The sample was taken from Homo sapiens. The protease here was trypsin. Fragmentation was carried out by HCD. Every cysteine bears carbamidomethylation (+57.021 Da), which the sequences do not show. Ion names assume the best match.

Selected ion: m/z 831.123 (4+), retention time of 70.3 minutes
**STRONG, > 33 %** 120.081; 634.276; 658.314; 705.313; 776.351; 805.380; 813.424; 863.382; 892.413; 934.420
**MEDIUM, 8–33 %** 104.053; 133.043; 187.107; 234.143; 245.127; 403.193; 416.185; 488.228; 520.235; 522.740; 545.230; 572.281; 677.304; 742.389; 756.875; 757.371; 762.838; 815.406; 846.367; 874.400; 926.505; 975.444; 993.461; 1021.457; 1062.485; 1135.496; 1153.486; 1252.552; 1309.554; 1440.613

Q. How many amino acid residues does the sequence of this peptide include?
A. Length: 32 residues.

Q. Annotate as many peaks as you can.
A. y_2 (234.143) | y_5 (520.235) | y_6 (634.276) | y_7 (705.313) | y_8 (776.351) | y_9 (863.382) | y_10 (934.420) | y_11 (1021.457) | y_12 (1135.496) | y_14 (1309.554) | b_4 (416.185) | b_5 (545.230) | b_6 (658.314) | b_7 (805.380) | b_7++ (403.193) | b_8 (892.413) | b_9 (993.461) | b_10 (1153.486) | b_11 (1252.552) | b_12++ (677.304) | b_14++ (762.838) | b_8-H2O (874.400) | b_9-H2O (975.444) | b_9-H2O++ (488.228) | internal PF (245.127) | imm. M (104.053) | imm. F (120.081) | imm. C(cam) (133.043)

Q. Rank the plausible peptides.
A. RGSDELFSTCVTNGPFIMSSNSASAANGNDSK
Estimated confidence: 0.99
Close rivals: n/a